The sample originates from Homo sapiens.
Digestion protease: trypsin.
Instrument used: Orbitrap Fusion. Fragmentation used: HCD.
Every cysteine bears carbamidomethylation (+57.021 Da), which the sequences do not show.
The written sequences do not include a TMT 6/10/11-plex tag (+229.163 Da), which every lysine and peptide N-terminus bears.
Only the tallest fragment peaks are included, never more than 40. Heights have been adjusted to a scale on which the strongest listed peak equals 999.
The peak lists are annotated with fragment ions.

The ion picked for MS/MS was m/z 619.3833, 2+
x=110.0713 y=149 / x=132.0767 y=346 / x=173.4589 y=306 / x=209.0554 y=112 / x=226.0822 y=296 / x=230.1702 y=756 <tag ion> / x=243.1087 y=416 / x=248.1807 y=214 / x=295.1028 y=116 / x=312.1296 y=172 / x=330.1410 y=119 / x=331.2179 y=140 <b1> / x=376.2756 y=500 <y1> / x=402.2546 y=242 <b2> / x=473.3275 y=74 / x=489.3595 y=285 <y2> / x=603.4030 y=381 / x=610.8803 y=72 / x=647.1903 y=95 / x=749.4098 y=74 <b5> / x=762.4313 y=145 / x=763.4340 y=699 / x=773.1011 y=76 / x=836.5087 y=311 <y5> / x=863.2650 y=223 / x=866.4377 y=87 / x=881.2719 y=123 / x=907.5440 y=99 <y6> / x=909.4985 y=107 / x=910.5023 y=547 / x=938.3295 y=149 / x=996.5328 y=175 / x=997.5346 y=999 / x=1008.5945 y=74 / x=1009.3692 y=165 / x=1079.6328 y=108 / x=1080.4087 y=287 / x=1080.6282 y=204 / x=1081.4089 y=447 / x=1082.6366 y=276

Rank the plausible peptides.
TAPSYIK (95%)